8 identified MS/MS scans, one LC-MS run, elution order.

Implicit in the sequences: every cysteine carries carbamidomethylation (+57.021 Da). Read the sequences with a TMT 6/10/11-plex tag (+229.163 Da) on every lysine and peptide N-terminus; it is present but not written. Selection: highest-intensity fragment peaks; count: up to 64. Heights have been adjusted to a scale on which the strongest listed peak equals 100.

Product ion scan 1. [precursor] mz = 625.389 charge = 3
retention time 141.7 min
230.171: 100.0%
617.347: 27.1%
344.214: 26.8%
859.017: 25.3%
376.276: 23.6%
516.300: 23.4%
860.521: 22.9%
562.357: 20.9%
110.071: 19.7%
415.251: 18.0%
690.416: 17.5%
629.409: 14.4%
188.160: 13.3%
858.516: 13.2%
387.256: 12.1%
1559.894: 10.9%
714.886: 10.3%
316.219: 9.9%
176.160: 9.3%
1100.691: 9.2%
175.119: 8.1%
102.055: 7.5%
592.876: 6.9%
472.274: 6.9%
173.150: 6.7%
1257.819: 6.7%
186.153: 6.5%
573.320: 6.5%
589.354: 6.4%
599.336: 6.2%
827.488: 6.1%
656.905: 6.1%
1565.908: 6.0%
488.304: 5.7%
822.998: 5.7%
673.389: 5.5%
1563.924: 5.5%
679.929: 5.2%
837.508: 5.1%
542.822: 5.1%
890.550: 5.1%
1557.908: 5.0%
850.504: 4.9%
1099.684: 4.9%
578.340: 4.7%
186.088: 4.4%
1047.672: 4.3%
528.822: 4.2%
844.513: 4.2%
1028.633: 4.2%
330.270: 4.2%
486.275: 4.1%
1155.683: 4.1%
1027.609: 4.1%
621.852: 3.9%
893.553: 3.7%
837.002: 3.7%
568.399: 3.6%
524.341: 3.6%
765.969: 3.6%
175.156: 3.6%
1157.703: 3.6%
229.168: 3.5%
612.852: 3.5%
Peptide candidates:
- NATTPLKQWK | confident
Ions assigned:
230.171: 100.0% tag ion
617.347: 27.1% b4
344.214: 26.8% b1
859.017: 25.3% n/a
376.276: 23.6% y1
516.300: 23.4% b3
860.521: 22.9% n/a
562.357: 20.9% y2
110.071: 19.7% n/a
415.251: 18.0% b2
690.416: 17.5% y3
629.409: 14.4% y6²⁺
188.160: 13.3% n/a
858.516: 13.2% n/a
387.256: 12.1% a2
1559.894: 10.9% n/a
714.886: 10.3% n/a
316.219: 9.9% a1
176.160: 9.3% n/a
1100.691: 9.2% n/a
175.119: 8.1% n/a
102.055: 7.5% n/a
592.876: 6.9% b7²⁺
472.274: 6.9% n/a
173.150: 6.7% n/a
1257.819: 6.7% y6
186.153: 6.5% n/a
573.320: 6.5% n/a
589.354: 6.4% a4
599.336: 6.2% b4-H2O
827.488: 6.1% b6
656.905: 6.1% b8²⁺
1565.908: 6.0% n/a
488.304: 5.7% a3
822.998: 5.7% n/a
673.389: 5.5% y3-NH3
1563.924: 5.5% n/a
679.929: 5.2% y7²⁺
837.508: 5.1% n/a
542.822: 5.1% n/a
890.550: 5.1% n/a
1557.908: 5.0% n/a
850.504: 4.9% n/a
1099.684: 4.9% n/a
578.340: 4.7% n/a
186.088: 4.4% n/a
1047.672: 4.3% y4
528.822: 4.2% n/a
844.513: 4.2% n/a
1028.633: 4.2% n/a
330.270: 4.2% n/a
486.275: 4.1% n/a
1155.683: 4.1% n/a
1027.609: 4.1% n/a
621.852: 3.9% n/a
893.553: 3.7% n/a
837.002: 3.7% n/a
568.399: 3.6% int. PLK
524.341: 3.6% y4²⁺
765.969: 3.6% y9²⁺
175.156: 3.6% n/a
1157.703: 3.6% n/a
229.168: 3.5% n/a
612.852: 3.5% n/a

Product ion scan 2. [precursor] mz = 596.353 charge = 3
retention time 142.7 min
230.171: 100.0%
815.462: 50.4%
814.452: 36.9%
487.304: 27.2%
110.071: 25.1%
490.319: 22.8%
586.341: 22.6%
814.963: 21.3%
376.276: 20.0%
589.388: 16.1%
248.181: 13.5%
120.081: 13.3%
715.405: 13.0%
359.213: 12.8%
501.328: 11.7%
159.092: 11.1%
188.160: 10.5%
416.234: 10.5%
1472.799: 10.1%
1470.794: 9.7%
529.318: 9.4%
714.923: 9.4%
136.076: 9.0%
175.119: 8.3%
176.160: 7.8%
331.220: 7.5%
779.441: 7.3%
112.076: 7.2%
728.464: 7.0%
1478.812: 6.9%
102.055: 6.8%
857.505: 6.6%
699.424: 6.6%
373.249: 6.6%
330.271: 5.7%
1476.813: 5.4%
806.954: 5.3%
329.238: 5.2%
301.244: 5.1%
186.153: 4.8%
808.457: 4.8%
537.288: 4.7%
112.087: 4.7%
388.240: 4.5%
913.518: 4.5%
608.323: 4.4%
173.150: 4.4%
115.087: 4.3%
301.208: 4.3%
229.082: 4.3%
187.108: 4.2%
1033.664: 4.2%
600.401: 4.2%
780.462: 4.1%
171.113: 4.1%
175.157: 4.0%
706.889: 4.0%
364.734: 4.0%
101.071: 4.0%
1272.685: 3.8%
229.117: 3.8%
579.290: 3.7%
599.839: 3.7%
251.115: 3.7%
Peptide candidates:
- EGLGLDVERVNK | confident
Ions assigned:
230.171: 100.0% tag ion
815.462: 50.4% n/a
814.452: 36.9% b6
487.304: 27.2% y6²⁺
110.071: 25.1% n/a
490.319: 22.8% y2
586.341: 22.6% b4
814.963: 21.3% n/a
376.276: 20.0% y1
589.388: 16.1% y3
248.181: 13.5% n/a
120.081: 13.3% n/a
715.405: 13.0% n/a
359.213: 12.8% b1
501.328: 11.7% a3
159.092: 11.1% n/a
188.160: 10.5% n/a
416.234: 10.5% b2
1472.799: 10.1% n/a
1470.794: 9.7% n/a
529.318: 9.4% b3
714.923: 9.4% y11²⁺
136.076: 9.0% n/a
175.119: 8.3% n/a
176.160: 7.8% n/a
331.220: 7.5% a1
779.441: 7.3% n/a
112.076: 7.2% n/a
728.464: 7.0% y4-NH3
1478.812: 6.9% n/a
102.055: 6.8% imm(E)
857.505: 6.6% y5-NH3
699.424: 6.6% b5
373.249: 6.6% y4²⁺
330.271: 5.7% n/a
1476.813: 5.4% n/a
806.954: 5.3% n/a
329.238: 5.2% n/a
301.244: 5.1% n/a
186.153: 4.8% n/a
808.457: 4.8% n/a
537.288: 4.7% n/a
112.087: 4.7% imm(R-NH3)
388.240: 4.5% a2
913.518: 4.5% b7
608.323: 4.4% n/a
173.150: 4.4% n/a
115.087: 4.3% n/a
301.208: 4.3% n/a
229.082: 4.3% n/a
187.108: 4.2% n/a
1033.664: 4.2% n/a
600.401: 4.2% n/a
780.462: 4.1% n/a
171.113: 4.1% n/a
175.157: 4.0% n/a
706.889: 4.0% n/a
364.734: 4.0% y4-NH3²⁺
101.071: 4.0% n/a
1272.685: 3.8% n/a
229.117: 3.8% n/a
579.290: 3.7% n/a
599.839: 3.7% b9²⁺
251.115: 3.7% n/a

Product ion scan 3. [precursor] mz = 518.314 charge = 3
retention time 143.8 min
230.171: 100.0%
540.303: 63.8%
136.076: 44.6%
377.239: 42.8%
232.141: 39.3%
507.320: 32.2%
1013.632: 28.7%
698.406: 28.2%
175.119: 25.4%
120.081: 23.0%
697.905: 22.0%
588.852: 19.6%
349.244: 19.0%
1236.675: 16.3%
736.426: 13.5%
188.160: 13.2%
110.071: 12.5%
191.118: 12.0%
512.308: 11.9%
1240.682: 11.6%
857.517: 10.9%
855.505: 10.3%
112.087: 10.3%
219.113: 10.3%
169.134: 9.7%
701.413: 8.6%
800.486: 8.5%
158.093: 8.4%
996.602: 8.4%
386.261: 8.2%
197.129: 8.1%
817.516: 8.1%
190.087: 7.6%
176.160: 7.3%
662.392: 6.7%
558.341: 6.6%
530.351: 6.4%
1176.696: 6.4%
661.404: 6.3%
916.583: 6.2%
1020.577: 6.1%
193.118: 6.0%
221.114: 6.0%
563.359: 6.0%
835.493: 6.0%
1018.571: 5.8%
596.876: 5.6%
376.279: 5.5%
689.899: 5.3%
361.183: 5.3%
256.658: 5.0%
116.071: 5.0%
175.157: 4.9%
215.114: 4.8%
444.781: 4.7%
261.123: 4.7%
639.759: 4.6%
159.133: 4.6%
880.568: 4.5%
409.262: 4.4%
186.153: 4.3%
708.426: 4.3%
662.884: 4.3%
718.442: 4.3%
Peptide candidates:
- FYPVVKEGR | confident
Ions assigned:
230.171: 100.0% tag ion
540.303: 63.8% b2
136.076: 44.6% imm(Y)
377.239: 42.8% b1
232.141: 39.3% y2
507.320: 32.2% y7²⁺
1013.632: 28.7% y7
698.406: 28.2% n/a
175.119: 25.4% y1
120.081: 23.0% imm(F)
697.905: 22.0% n/a
588.852: 19.6% y8²⁺
349.244: 19.0% a1
1236.675: 16.3% n/a
736.426: 13.5% b4
188.160: 13.2% n/a
110.071: 12.5% n/a
191.118: 12.0% n/a
512.308: 11.9% precursor-H2O³⁺
1240.682: 11.6% n/a
857.517: 10.9% n/a
855.505: 10.3% n/a
112.087: 10.3% imm(R-NH3)
219.113: 10.3% n/a
169.134: 9.7% int. PV-CO
701.413: 8.6% y4-NH3
800.486: 8.5% y5-NH3
158.093: 8.4% y1-NH3
996.602: 8.4% y7-NH3
386.261: 8.2% n/a
197.129: 8.1% int. PV
817.516: 8.1% y5
190.087: 7.6% n/a
176.160: 7.3% n/a
662.392: 6.7% n/a
558.341: 6.6% n/a
530.351: 6.4% n/a
1176.696: 6.4% y8
661.404: 6.3% b7²⁺
916.583: 6.2% y6
1020.577: 6.1% n/a
193.118: 6.0% n/a
221.114: 6.0% n/a
563.359: 6.0% n/a
835.493: 6.0% b5
1018.571: 5.8% n/a
596.876: 5.6% b6²⁺
376.279: 5.5% n/a
689.899: 5.3% n/a
361.183: 5.3% y3
256.658: 5.0% n/a
116.071: 5.0% n/a
175.157: 4.9% n/a
215.114: 4.8% y2-NH3
444.781: 4.7% n/a
261.123: 4.7% int. YP
639.759: 4.6% n/a
159.133: 4.6% n/a
880.568: 4.5% n/a
409.262: 4.4% y5²⁺
186.153: 4.3% n/a
708.426: 4.3% a4
662.884: 4.3% n/a
718.442: 4.3% y4

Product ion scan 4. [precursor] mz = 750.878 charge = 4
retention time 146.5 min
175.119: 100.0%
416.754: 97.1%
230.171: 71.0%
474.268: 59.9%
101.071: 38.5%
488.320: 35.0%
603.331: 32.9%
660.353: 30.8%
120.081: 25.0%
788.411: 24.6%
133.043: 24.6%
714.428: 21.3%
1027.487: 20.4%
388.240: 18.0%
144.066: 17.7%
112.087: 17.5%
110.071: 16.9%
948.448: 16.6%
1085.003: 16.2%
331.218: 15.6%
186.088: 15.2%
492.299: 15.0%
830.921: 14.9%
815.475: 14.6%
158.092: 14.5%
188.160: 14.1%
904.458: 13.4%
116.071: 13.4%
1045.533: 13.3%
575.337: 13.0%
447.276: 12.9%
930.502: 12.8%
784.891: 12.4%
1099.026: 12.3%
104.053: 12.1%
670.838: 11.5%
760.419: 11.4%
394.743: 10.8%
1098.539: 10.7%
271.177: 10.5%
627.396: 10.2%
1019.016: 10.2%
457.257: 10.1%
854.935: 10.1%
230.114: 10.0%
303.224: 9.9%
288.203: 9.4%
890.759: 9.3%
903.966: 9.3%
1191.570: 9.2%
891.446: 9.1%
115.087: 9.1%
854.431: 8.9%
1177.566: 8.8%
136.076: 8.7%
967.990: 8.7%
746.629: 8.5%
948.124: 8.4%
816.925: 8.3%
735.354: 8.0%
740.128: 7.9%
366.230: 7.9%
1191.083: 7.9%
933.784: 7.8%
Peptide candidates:
- TGSQGQCTQVRVEFMDDTSRSIIR | confident
Ions assigned:
175.119: 100.0% y1
416.754: 97.1% y7²⁺
230.171: 71.0% tag ion
474.268: 59.9% y8²⁺
101.071: 38.5% imm(Q)
488.320: 35.0% y4
603.331: 32.9% b4
660.353: 30.8% b5
120.081: 25.0% imm(F)
788.411: 24.6% b6
133.043: 24.6% imm(C(cam))
714.428: 21.3% y6-NH3
1027.487: 20.4% b16²⁺
388.240: 18.0% b2
144.066: 17.7% n/a
112.087: 17.5% imm(R-NH3)
110.071: 16.9% n/a
948.448: 16.6% b7
1085.003: 16.2% b17²⁺
331.218: 15.6% b1
186.088: 15.2% int. QG
492.299: 15.0% n/a
830.921: 14.9% b13²⁺
815.475: 14.6% y7-NH3
158.092: 14.5% y1-NH3
188.160: 14.1% n/a
904.458: 13.4% b14²⁺
116.071: 13.4% n/a
1045.533: 13.3% y9-NH3
575.337: 13.0% a4
447.276: 12.9% a3
930.502: 12.8% y8-NH3
784.891: 12.4% y13²⁺
1099.026: 12.3% n/a
104.053: 12.1% imm(M)
670.838: 11.5% y11²⁺
760.419: 11.4% a6
394.743: 10.8% n/a
1098.539: 10.7% y18-NH3²⁺
271.177: 10.5% y2-NH3
627.396: 10.2% y5-NH3
1019.016: 10.2% n/a
457.257: 10.1% b3-H2O
854.935: 10.1% y14-NH3²⁺ isotope
230.114: 10.0% int. TQ
303.224: 9.9% a1
288.203: 9.4% y2
890.759: 9.3% y23³⁺
903.966: 9.3% y15-NH3²⁺
1191.570: 9.2% n/a
891.446: 9.1% n/a
115.087: 9.1% n/a
854.431: 8.9% y14-NH3²⁺
1177.566: 8.8% n/a
136.076: 8.7% n/a
967.990: 8.7% y16-NH3²⁺
746.629: 8.5% n/a
948.124: 8.4% n/a
816.925: 8.3% n/a
735.354: 8.0% y12²⁺
740.128: 7.9% n/a
366.230: 7.9% y6²⁺
1191.083: 7.9% y20-NH3²⁺
933.784: 7.8% n/a

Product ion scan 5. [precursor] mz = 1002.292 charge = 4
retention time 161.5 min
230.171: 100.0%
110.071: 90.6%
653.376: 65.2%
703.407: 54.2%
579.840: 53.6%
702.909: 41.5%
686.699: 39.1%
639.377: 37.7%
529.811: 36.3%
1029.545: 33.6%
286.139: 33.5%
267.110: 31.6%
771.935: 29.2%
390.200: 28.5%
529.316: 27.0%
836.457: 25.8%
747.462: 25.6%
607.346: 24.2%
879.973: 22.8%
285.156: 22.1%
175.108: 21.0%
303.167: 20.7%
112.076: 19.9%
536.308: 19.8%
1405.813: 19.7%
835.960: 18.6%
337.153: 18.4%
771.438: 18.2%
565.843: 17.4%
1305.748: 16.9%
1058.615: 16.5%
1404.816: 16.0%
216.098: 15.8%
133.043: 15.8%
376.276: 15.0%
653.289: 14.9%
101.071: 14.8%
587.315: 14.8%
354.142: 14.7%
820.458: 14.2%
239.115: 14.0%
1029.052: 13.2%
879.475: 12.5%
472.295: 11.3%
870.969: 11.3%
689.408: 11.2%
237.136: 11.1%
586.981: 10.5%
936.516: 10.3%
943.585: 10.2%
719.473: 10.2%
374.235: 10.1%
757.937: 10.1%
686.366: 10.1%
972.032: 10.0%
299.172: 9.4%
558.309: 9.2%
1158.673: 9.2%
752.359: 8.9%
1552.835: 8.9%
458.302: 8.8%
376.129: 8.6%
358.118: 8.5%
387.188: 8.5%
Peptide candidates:
- CKPVNTFVHESLADVQAVCSQKNVACK | confident
Ions assigned:
230.171: 100.0% tag ion
110.071: 90.6% imm(H)
653.376: 65.2% b7²⁺
703.407: 54.2% b8²⁺ isotope
579.840: 53.6% b6²⁺
702.909: 41.5% b8²⁺
686.699: 39.1% n/a
639.377: 37.7% n/a
529.811: 36.3% n/a
1029.545: 33.6% n/a
286.139: 33.5% int. ADV
267.110: 31.6% int. HE
771.935: 29.2% b9²⁺ isotope
390.200: 28.5% b1
529.316: 27.0% b5²⁺
836.457: 25.8% b10²⁺ isotope
747.462: 25.6% b2
607.346: 24.2% y3
879.973: 22.8% b11²⁺ isotope
285.156: 22.1% int. NVA
175.108: 21.0% n/a
303.167: 20.7% n/a
112.076: 19.9% n/a
536.308: 19.8% y2
1405.813: 19.7% b8 isotope
835.960: 18.6% b10²⁺
337.153: 18.4% n/a
771.438: 18.2% b9²⁺
565.843: 17.4% n/a
1305.748: 16.9% b7
1058.615: 16.5% n/a
1404.816: 16.0% b8
216.098: 15.8% int. NT
133.043: 15.8% imm(C(cam))
376.276: 15.0% y1
653.289: 14.9% n/a
101.071: 14.8% imm(Q)
587.315: 14.8% n/a
354.142: 14.7% int. HES
820.458: 14.2% y5
239.115: 14.0% int. HE-CO
1029.052: 13.2% b14²⁺
879.475: 12.5% b11²⁺
472.295: 11.3% b4²⁺
870.969: 11.3% b11-NH3²⁺
689.408: 11.2% n/a
237.136: 11.1% int. VH
586.981: 10.5% n/a
936.516: 10.3% n/a
943.585: 10.2% b4
719.473: 10.2% n/a
374.235: 10.1% b2²⁺
757.937: 10.1% n/a
686.366: 10.1% b14³⁺
972.032: 10.0% n/a
299.172: 9.4% int. VQA
558.309: 9.2% n/a
1158.673: 9.2% b6
752.359: 8.9% n/a
1552.835: 8.9% y9
458.302: 8.8% n/a
376.129: 8.6% int. CSQ
358.118: 8.5% int. CSQ-H2O
387.188: 8.5% int. SLAD

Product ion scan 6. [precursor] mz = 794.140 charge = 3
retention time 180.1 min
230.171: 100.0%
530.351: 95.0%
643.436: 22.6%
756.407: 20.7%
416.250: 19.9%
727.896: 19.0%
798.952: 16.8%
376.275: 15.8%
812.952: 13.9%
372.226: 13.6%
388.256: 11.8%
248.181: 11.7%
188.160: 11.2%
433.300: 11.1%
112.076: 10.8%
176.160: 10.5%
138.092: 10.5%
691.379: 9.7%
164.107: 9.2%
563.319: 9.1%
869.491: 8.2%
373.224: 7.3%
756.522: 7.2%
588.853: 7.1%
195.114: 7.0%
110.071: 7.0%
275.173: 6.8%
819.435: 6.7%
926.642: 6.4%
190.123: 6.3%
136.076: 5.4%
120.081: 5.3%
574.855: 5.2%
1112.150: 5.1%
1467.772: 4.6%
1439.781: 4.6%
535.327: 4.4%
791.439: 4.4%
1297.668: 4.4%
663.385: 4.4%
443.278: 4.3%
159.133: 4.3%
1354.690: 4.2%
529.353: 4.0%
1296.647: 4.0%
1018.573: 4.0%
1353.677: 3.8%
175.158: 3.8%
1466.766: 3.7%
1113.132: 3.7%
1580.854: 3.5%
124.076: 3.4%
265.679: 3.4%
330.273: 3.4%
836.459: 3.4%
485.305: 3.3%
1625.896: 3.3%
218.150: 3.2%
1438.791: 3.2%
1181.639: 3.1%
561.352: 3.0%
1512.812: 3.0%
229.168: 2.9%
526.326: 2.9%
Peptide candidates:
- WFQQKYDGIILPGK | confident
Ions assigned:
230.171: 100.0% tag ion
530.351: 95.0% y3
643.436: 22.6% y4
756.407: 20.7% b8²⁺
416.250: 19.9% b1
727.896: 19.0% b7²⁺
798.952: 16.8% n/a
376.275: 15.8% y1
812.952: 13.9% b9²⁺
372.226: 13.6% n/a
388.256: 11.8% a1
248.181: 11.7% n/a
188.160: 11.2% n/a
433.300: 11.1% y2
112.076: 10.8% n/a
176.160: 10.5% n/a
138.092: 10.5% n/a
691.379: 9.7% b3
164.107: 9.2% n/a
563.319: 9.1% b2
869.491: 8.2% b10²⁺
373.224: 7.3% n/a
756.522: 7.2% y5
588.853: 7.1% b5²⁺
195.114: 7.0% n/a
110.071: 7.0% n/a
275.173: 6.8% n/a
819.435: 6.7% b4
926.642: 6.4% n/a
190.123: 6.3% n/a
136.076: 5.4% imm(Y)
120.081: 5.3% imm(F)
574.855: 5.2% n/a
1112.150: 5.1% n/a
1467.772: 4.6% n/a
1439.781: 4.6% n/a
535.327: 4.4% a2
791.439: 4.4% a4
1297.668: 4.4% n/a
663.385: 4.4% a3
443.278: 4.3% n/a
159.133: 4.3% n/a
1354.690: 4.2% n/a
529.353: 4.0% n/a
1296.647: 4.0% n/a
1018.573: 4.0% n/a
1353.677: 3.8% n/a
175.158: 3.8% n/a
1466.766: 3.7% n/a
1113.132: 3.7% n/a
1580.854: 3.5% n/a
124.076: 3.4% n/a
265.679: 3.4% y3²⁺
330.273: 3.4% n/a
836.459: 3.4% n/a
485.305: 3.3% n/a
1625.896: 3.3% n/a
218.150: 3.2% n/a
1438.791: 3.2% n/a
1181.639: 3.1% n/a
561.352: 3.0% n/a
1512.812: 3.0% n/a
229.168: 2.9% n/a
526.326: 2.9% n/a

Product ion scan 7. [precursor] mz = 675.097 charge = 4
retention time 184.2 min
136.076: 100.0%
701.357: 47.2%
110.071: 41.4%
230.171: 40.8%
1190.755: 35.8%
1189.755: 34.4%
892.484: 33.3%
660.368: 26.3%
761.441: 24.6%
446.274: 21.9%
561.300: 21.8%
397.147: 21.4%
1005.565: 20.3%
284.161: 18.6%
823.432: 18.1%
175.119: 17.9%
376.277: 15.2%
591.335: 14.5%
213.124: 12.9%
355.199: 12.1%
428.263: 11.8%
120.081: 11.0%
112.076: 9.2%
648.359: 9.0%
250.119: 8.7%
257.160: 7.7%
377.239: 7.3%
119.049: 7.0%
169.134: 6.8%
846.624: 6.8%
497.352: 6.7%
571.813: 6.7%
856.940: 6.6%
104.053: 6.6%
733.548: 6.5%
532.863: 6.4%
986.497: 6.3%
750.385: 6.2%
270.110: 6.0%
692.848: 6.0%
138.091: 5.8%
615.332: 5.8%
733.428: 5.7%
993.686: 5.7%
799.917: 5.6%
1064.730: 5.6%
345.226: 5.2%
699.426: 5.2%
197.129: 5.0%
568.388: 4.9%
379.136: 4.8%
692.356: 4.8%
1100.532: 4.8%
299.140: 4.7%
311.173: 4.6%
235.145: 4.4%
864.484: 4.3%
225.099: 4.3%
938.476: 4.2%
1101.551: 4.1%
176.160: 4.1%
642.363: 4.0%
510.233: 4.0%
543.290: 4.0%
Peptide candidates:
- FVDGLMIHSGDPVNYYVDTAVR | confident
Ions assigned:
136.076: 100.0% imm(Y)
701.357: 47.2% b11²⁺
110.071: 41.4% imm(H)
230.171: 40.8% tag ion
1190.755: 35.8% n/a
1189.755: 34.4% n/a
892.484: 33.3% b6
660.368: 26.3% y6
761.441: 24.6% b5
446.274: 21.9% y4
561.300: 21.8% y5
397.147: 21.4% int. HSGD
1005.565: 20.3% b7
284.161: 18.6% n/a
823.432: 18.1% y7
175.119: 17.9% y1
376.277: 15.2% n/a
591.335: 14.5% b3
213.124: 12.9% n/a
355.199: 12.1% n/a
428.263: 11.8% y4-H2O
120.081: 11.0% imm(F)
112.076: 9.2% n/a
648.359: 9.0% b4
250.119: 8.7% n/a
257.160: 7.7% y2-NH3
377.239: 7.3% b1
119.049: 7.0% n/a
169.134: 6.8% int. PV-CO
846.624: 6.8% n/a
497.352: 6.7% n/a
571.813: 6.7% b8²⁺
856.940: 6.6% n/a
104.053: 6.6% imm(M)
733.548: 6.5% n/a
532.863: 6.4% n/a
986.497: 6.3% y8
750.385: 6.2% n/a
270.110: 6.0% int. GDP
692.848: 6.0% n/a
138.091: 5.8% n/a
615.332: 5.8% b9²⁺
733.428: 5.7% n/a
993.686: 5.7% n/a
799.917: 5.6% n/a
1064.730: 5.6% n/a
345.226: 5.2% y3
699.426: 5.2% n/a
197.129: 5.0% int. PV
568.388: 4.9% n/a
379.136: 4.8% n/a
692.356: 4.8% b11-H2O²⁺
1100.532: 4.8% y9
299.140: 4.7% n/a
311.173: 4.6% int. PVN
235.145: 4.4% n/a
864.484: 4.3% a6
225.099: 4.3% int. HS
938.476: 4.2% n/a
1101.551: 4.1% n/a
176.160: 4.1% n/a
642.363: 4.0% y6-H2O
510.233: 4.0% n/a
543.290: 4.0% y5-H2O

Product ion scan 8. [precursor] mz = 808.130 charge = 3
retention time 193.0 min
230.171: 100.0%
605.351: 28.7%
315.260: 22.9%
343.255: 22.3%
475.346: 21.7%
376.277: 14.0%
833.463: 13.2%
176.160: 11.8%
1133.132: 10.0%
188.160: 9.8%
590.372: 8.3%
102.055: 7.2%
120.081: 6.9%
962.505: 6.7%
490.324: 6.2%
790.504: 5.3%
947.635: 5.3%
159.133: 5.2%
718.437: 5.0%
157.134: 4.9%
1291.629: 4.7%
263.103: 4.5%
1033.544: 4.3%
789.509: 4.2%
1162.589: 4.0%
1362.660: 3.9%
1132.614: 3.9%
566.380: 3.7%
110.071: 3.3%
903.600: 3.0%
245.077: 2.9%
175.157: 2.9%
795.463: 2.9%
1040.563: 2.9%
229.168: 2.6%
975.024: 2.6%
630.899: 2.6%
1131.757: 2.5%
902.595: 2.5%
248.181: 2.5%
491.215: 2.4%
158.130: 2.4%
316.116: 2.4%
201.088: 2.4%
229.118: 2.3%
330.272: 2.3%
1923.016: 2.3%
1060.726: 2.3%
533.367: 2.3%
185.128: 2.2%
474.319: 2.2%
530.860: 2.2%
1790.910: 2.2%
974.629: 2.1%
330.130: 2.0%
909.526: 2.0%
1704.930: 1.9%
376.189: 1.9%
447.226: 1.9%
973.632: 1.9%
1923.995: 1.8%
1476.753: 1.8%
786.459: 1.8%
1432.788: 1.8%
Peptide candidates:
- IFDIDEAEEAIKDVK | confident
Ions assigned:
230.171: 100.0% tag ion
605.351: 28.7% b3
315.260: 22.9% a1
343.255: 22.3% b1
475.346: 21.7% y2
376.277: 14.0% y1
833.463: 13.2% b5
176.160: 11.8% n/a
1133.132: 10.0% n/a
188.160: 9.8% n/a
590.372: 8.3% y3
102.055: 7.2% imm(E)
120.081: 6.9% imm(F)
962.505: 6.7% b6
490.324: 6.2% b2
790.504: 5.3% n/a
947.635: 5.3% y4
159.133: 5.2% n/a
718.437: 5.0% b4
157.134: 4.9% int. AI-CO
1291.629: 4.7% b9
263.103: 4.5% int. FD
1033.544: 4.3% b7
789.509: 4.2% n/a
1162.589: 4.0% b8
1362.660: 3.9% b10
1132.614: 3.9% n/a
566.380: 3.7% y6²⁺
110.071: 3.3% n/a
903.600: 3.0% n/a
245.077: 2.9% int. DE
175.157: 2.9% n/a
795.463: 2.9% y10²⁺
1040.563: 2.9% y14²⁺
229.168: 2.6% n/a
975.024: 2.6% n/a
630.899: 2.6% y7²⁺
1131.757: 2.5% y6
902.595: 2.5% n/a
248.181: 2.5% n/a
491.215: 2.4% int. FDID
158.130: 2.4% n/a
316.116: 2.4% int. DEA
201.088: 2.4% int. EA
229.118: 2.3% int. DI
330.272: 2.3% n/a
1923.016: 2.3% n/a
1060.726: 2.3% n/a
533.367: 2.3% n/a
185.128: 2.2% int. AI
474.319: 2.2% y4²⁺
530.860: 2.2% y5²⁺
1790.910: 2.2% n/a
974.629: 2.1% n/a
330.130: 2.0% int. EAE
909.526: 2.0% y12²⁺
1704.930: 1.9% y11
376.189: 1.9% int. FDI
447.226: 1.9% n/a
973.632: 1.9% n/a
1923.995: 1.8% n/a
1476.753: 1.8% n/a
786.459: 1.8% y10-H2O²⁺
1432.788: 1.8% n/a

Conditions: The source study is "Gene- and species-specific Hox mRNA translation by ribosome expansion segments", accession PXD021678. Sample from Mus musculus. The sample: strain: C3H/10T1/2; material: cell lysate; extract: 4xS1m aptamer RNA pulldown, RNase A eluate. Proteins were subjected to digestion with trypsin. Fragmentation by HCD; spectra measured on LTQ Orbitrap Elite.